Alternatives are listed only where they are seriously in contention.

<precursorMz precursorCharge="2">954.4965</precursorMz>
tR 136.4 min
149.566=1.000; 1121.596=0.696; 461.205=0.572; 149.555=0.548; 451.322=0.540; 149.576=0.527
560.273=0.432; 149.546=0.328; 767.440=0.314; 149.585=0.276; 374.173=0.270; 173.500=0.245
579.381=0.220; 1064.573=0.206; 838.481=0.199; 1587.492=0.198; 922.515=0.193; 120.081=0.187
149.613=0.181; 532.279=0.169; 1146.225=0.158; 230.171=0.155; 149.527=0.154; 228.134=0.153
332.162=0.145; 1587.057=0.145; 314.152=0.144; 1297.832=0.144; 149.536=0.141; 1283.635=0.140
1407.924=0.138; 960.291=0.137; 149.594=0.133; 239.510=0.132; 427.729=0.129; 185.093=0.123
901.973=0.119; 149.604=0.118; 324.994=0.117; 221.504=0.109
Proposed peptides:
* SPFEVQVGPEAGMQK(tmtpro), very high
Share of listed intensity explained: 43% | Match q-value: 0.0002 | Protein's organism: Mus musculus | Neutral mass: 1906.978 Da
Matched peaks:
149.566=1.000 [n/a]; 1121.596=0.696 [y8]; 461.205=0.572 [b4]; 149.555=0.548 [n/a]; 451.322=0.540 [y1]; 149.576=0.527 [n/a]
560.273=0.432 [b5]; 149.546=0.328 [n/a]; 767.440=0.314 [y4]; 149.585=0.276 [n/a]; 374.173=0.270 [internal-PFE]; 173.500=0.245 [n/a]
579.381=0.220 [y2]; 1064.573=0.206 [y7]; 838.481=0.199 [y5]; 1587.492=0.198 [n/a]; 922.515=0.193 [n/a]; 120.081=0.187 [imm. F]
149.613=0.181 [n/a]; 532.279=0.169 [a5]; 1146.225=0.158 [n/a]; 230.171=0.155 [n/a]; 149.527=0.154 [n/a]; 228.134=0.153 [n/a]
332.162=0.145 [b3]; 1587.057=0.145 [n/a]; 314.152=0.144 [b3-H2O]; 1297.832=0.144 [n/a]; 149.536=0.141 [n/a]; 1283.635=0.140 [n/a]
1407.924=0.138 [n/a]; 960.291=0.137 [n/a]; 149.594=0.133 [n/a]; 239.510=0.132 [n/a]; 427.729=0.129 [n/a]; 185.093=0.123 [b2]
901.973=0.119 [y14-H2O^2]; 149.604=0.118 [n/a]; 324.994=0.117 [n/a]; 221.504=0.109 [n/a]

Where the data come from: Organism: Mus musculus. The proteins had been digested by trypsin. The instrument was Orbitrap Fusion, and the fragmentation method was HCD.